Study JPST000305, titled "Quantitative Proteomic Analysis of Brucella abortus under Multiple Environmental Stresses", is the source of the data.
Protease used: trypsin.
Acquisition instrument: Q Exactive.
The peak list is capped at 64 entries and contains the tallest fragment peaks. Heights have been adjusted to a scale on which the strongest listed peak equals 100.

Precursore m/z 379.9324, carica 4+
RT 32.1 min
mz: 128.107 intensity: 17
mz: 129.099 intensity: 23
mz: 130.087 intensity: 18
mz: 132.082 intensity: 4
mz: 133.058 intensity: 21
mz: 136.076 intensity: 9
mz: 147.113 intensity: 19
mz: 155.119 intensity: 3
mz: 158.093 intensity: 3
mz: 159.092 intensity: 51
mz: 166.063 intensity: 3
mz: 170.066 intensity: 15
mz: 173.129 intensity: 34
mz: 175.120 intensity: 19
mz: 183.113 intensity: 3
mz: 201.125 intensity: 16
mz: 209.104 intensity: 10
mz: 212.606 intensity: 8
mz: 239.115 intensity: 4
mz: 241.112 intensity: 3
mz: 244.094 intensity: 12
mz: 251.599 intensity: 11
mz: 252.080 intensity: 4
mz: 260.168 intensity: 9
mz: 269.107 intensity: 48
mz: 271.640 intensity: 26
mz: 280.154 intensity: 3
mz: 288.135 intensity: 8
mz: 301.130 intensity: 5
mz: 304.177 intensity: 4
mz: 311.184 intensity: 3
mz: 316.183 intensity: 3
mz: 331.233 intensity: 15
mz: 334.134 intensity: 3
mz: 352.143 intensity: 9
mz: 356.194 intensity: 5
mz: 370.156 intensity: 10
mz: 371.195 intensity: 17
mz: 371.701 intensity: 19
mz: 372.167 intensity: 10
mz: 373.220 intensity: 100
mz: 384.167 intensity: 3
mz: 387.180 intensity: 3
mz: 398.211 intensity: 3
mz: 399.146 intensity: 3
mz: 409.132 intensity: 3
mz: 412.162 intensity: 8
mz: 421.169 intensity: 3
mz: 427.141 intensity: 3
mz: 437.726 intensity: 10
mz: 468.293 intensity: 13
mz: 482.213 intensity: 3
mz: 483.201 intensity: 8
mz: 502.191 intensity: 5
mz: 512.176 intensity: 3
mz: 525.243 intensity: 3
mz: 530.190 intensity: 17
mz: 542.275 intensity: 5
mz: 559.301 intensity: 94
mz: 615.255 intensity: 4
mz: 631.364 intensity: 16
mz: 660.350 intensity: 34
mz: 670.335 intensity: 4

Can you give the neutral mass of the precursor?
1515.700 Da, where the mass equals 4 times (m/z − 1.00728).

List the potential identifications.
MHTC[Carbamidomethyl]LDQYHALK, 99%

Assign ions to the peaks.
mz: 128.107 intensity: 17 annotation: unassigned
mz: 129.099 intensity: 23 annotation: unassigned
mz: 130.087 intensity: 18 annotation: y(1)-NH3
mz: 132.082 intensity: 4 annotation: unassigned
mz: 133.058 intensity: 21 annotation: unassigned
mz: 136.076 intensity: 9 annotation: immonium Y
mz: 147.113 intensity: 19 annotation: y(1)
mz: 155.119 intensity: 3 annotation: unassigned
mz: 158.093 intensity: 3 annotation: unassigned
mz: 159.092 intensity: 51 annotation: unassigned
mz: 166.063 intensity: 3 annotation: unassigned
mz: 170.066 intensity: 15 annotation: unassigned
mz: 173.129 intensity: 34 annotation: unassigned
mz: 175.120 intensity: 19 annotation: unassigned
mz: 183.113 intensity: 3 annotation: unassigned
mz: 201.125 intensity: 16 annotation: unassigned
mz: 209.104 intensity: 10 annotation: unassigned
mz: 212.606 intensity: 8 annotation: unassigned
mz: 239.115 intensity: 4 annotation: unassigned
mz: 241.112 intensity: 3 annotation: a(2)
mz: 244.094 intensity: 12 annotation: unassigned
mz: 251.599 intensity: 11 annotation: unassigned
mz: 252.080 intensity: 4 annotation: unassigned
mz: 260.168 intensity: 9 annotation: unassigned
mz: 269.107 intensity: 48 annotation: b(2)
mz: 271.640 intensity: 26 annotation: unassigned
mz: 280.154 intensity: 3 annotation: unassigned
mz: 288.135 intensity: 8 annotation: unassigned
mz: 301.130 intensity: 5 annotation: unassigned
mz: 304.177 intensity: 4 annotation: unassigned
mz: 311.184 intensity: 3 annotation: unassigned
mz: 316.183 intensity: 3 annotation: y(5)²⁺
mz: 331.233 intensity: 15 annotation: y(3)
mz: 334.134 intensity: 3 annotation: unassigned
mz: 352.143 intensity: 9 annotation: b(3)-H2O
mz: 356.194 intensity: 5 annotation: unassigned
mz: 370.156 intensity: 10 annotation: b(3)
mz: 371.195 intensity: 17 annotation: unassigned
mz: 371.701 intensity: 19 annotation: y(6)-NH3²⁺
mz: 372.167 intensity: 10 annotation: internal YHA
mz: 373.220 intensity: 100 annotation: unassigned
mz: 384.167 intensity: 3 annotation: unassigned
mz: 387.180 intensity: 3 annotation: unassigned
mz: 398.211 intensity: 3 annotation: unassigned
mz: 399.146 intensity: 3 annotation: internal HTC[Carbamidomethyl]
mz: 409.132 intensity: 3 annotation: unassigned
mz: 412.162 intensity: 8 annotation: unassigned
mz: 421.169 intensity: 3 annotation: unassigned
mz: 427.141 intensity: 3 annotation: unassigned
mz: 437.726 intensity: 10 annotation: y(7)²⁺
mz: 468.293 intensity: 13 annotation: y(4)
mz: 482.213 intensity: 3 annotation: unassigned
mz: 483.201 intensity: 8 annotation: unassigned
mz: 502.191 intensity: 5 annotation: a(4)
mz: 512.176 intensity: 3 annotation: b(4)-H2O
mz: 525.243 intensity: 3 annotation: unassigned
mz: 530.190 intensity: 17 annotation: b(4)
mz: 542.275 intensity: 5 annotation: unassigned
mz: 559.301 intensity: 94 annotation: unassigned
mz: 615.255 intensity: 4 annotation: unassigned
mz: 631.364 intensity: 16 annotation: y(5)
mz: 660.350 intensity: 34 annotation: unassigned
mz: 670.335 intensity: 4 annotation: unassigned

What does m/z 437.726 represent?
Peak m/z 437.726 -> y(7)²⁺: the last 7 residues (DQYHALK), charge 2+.

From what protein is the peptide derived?
Antifreeze protein (BruAb1_0651, Q57EA8), residues 176 to 187.